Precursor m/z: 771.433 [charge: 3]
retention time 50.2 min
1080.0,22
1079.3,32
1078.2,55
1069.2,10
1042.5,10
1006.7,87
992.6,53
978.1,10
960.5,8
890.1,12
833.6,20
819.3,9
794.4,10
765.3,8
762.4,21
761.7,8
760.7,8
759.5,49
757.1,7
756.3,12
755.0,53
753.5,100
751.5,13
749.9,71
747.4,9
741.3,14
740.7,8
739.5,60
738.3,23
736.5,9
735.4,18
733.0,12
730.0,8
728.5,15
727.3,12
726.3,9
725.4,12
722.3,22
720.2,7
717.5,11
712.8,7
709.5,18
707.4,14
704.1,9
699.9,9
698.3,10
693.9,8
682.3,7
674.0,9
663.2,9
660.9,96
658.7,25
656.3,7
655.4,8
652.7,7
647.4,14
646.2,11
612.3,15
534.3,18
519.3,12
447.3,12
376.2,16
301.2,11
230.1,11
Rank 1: [TMT6plex]-APSK[Acetyl]RPPISDSEELSAK[TMT6plex]
Confidence: 0.99
Modified residues: a TMT 6/10/11-plex tag on the N-terminus, acetylation on K4 and a TMT 6/10/11-plex tag on K17
Elemental formula: C95[13C]8H172N24[15N]2O33
Explained intensity: 28%
Bond coverage: 8 of 16
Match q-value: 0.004
Protein match: Protein AF-9 (MLLT3, P42568)
Residues: 280-296
Neutral mass: 2311.277 Da
Order not fixed by the main ion series: P2-K4, P6-D10, S11-E13
Marked peaks: 660.9 [b10^2]; 1006.7 [y16^2]; 992.6 [y7]; 833.6 [b13^2]; 534.3 [y3]; 376.2 [y1]; 647.4 [y4]; 751.5 [y12^2]; 890.1 [b14^2]; 447.3 [y2]; 301.2 [b1]; 794.4 [b5-17]; 655.4 [b4]

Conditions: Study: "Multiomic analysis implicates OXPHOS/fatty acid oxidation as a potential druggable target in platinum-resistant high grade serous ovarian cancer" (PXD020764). Biological source: Homo sapiens. Sample details: material: cells; health: high grade serous ovarian cancer; extract: acetyl-lysine peptide enrichment (acetylome); multiplexed conditions: cell line pairs (platinum-sensitive and resistant), carboplatin 8 h, 24 h or vehicle, plus bridge channel. Peptides were generated by digestion with trypsin. Spectra were recorded on Orbitrap Fusion using CID fragmentation. Fragment masses are of low resolution, good to about 0.5 m/z.